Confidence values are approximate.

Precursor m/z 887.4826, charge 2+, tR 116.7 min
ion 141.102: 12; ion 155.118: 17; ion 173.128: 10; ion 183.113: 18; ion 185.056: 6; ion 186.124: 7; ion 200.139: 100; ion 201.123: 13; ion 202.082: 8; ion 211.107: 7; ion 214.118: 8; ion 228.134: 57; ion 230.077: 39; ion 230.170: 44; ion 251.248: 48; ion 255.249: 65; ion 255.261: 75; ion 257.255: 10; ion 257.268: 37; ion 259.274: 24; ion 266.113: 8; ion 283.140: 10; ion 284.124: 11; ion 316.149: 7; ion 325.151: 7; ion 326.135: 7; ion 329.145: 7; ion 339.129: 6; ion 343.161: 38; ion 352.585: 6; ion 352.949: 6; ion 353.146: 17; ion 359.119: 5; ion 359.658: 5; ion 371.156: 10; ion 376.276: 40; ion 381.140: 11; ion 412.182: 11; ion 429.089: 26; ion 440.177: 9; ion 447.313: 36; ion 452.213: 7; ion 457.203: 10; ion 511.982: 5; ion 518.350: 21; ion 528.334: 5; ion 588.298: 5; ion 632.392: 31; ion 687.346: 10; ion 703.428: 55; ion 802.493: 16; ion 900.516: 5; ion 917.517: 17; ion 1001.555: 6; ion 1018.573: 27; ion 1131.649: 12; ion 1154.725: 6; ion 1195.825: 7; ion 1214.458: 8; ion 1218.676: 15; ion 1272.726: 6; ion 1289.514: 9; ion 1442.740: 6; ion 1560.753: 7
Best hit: NIDNVSLTDVANAAK[TMT6plex] (very high)
Modifications: a TMT 6/10/11-plex tag on K15; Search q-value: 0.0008; Order taken from the database: N1-I2, V5-S6
Peaks accounted for:
- 376.276: y1
- 447.313: y2
- 518.350: y3
- 632.392: y4
- 703.428: y5
- 802.493: y6
- 917.517: y7
- 1018.573: y8
- 1131.649: y9
- 228.134: b2
- 343.161: b3
- 457.203: b4
- 211.107: b2-NH3
- 325.151: b3-H2O
- 326.135: b3-NH3
- 440.177: b4-NH3
- 200.139: a2
- 173.128: internal SL-CO
- 183.113: internal SL-H2O
- 186.124: internal NV-CO
- 201.123: internal SL
- 202.082: internal DN-CO
- 214.118: internal NV
- 230.077: internal DN
- 316.149: internal TDV
- 329.145: internal DNV
- 230.170: intact tag

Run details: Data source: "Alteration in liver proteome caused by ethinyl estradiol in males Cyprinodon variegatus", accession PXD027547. Source species: Cyprinodon variegatus. Sample conditions: run type: fraction series; material: liver; sex: male; TMT mix: 5 ethinyl estradiol 100 ng/L pools and 5 solvent control (DMSO) pools; time: 7 days exposure. Protease for the digest: trypsin. Instrument of acquisition: LTQ Orbitrap Elite.